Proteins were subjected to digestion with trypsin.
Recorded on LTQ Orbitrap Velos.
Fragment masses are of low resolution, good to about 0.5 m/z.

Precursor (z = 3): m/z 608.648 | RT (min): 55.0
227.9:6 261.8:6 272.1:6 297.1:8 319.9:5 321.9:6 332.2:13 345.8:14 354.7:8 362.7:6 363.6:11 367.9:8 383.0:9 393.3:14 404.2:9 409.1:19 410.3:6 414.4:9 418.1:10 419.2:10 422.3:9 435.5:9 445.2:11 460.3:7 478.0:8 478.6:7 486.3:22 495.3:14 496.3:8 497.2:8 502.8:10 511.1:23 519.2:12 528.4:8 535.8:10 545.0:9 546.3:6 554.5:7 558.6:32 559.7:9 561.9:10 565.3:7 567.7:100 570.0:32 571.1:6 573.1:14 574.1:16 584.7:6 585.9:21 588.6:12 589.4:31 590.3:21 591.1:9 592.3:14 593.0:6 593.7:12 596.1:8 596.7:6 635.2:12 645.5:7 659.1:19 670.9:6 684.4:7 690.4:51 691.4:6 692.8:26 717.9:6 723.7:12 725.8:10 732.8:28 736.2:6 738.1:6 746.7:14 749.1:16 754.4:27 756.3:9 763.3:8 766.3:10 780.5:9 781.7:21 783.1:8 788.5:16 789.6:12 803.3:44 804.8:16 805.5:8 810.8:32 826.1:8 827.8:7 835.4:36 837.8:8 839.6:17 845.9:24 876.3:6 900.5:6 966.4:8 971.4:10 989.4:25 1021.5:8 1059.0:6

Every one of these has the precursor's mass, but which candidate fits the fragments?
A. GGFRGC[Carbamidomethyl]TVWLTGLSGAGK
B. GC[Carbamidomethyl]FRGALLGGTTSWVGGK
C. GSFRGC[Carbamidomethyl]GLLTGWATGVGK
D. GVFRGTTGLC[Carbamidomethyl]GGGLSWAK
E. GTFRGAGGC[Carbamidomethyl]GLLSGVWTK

Answer: A
Count of matched b and y ions: 21 for A, 11 for B, 9 for C, 5 for D and 6 for E.

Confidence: confident, 99%
Ion assignments: 332.2 y4, 418.1 b4 or b8++, 495.3 y10++, 545.0 y11++, 567.7 b10++, 589.4 y7, 635.2 b6, 690.4 y8, 691.4 y8 M+1, 736.2 b7, 803.3 y9, 810.8 b16++, 835.4 b8, 839.6 b17++, 989.4 y10, 1021.5 b9